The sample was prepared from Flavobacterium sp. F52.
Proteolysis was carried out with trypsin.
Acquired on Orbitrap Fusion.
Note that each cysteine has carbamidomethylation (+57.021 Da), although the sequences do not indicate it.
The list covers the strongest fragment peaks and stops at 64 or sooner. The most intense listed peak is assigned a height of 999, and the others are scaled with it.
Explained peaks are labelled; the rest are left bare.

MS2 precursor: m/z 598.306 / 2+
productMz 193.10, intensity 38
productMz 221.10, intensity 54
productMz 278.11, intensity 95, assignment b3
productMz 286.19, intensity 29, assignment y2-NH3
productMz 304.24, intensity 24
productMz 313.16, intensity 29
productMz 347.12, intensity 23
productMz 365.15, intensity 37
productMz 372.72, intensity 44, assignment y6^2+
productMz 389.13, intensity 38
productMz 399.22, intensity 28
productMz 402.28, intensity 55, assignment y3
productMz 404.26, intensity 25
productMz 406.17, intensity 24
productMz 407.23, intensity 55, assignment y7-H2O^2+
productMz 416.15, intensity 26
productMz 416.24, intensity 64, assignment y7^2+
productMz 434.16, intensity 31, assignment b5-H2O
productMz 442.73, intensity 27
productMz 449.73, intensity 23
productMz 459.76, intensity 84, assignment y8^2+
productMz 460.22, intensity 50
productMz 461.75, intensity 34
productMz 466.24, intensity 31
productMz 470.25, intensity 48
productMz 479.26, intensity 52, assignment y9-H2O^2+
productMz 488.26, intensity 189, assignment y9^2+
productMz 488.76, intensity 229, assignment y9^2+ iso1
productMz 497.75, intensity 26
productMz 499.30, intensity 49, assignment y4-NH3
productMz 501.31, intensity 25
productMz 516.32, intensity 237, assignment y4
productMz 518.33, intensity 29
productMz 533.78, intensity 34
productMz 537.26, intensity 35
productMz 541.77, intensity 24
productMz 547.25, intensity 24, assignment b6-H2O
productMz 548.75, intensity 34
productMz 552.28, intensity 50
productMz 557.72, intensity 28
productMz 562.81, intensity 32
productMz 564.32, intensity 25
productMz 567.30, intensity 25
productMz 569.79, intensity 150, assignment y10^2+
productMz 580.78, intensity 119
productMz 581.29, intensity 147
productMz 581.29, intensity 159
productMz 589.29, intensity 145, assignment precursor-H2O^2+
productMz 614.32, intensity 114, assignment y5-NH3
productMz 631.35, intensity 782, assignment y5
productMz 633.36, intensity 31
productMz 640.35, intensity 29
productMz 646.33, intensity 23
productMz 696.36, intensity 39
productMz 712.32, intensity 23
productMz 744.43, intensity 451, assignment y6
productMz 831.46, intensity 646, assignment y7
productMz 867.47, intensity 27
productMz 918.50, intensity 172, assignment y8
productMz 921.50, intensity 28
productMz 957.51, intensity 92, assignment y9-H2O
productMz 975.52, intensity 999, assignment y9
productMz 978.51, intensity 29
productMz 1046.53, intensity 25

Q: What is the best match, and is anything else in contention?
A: GYGSSIDNVKR (prob. 99%)

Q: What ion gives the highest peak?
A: The identity of the m/z 975.52 peak is y9: the last 9 residues (GSSIDNVKR), charge 1+.

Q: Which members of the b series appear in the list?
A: b3.

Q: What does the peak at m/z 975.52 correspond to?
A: The peak at m/z 975.52 is y9: the last 9 residues (GSSIDNVKR), charge 1+.

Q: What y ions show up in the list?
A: y3, y4, y5, y6, y7, y8, y9 and y10.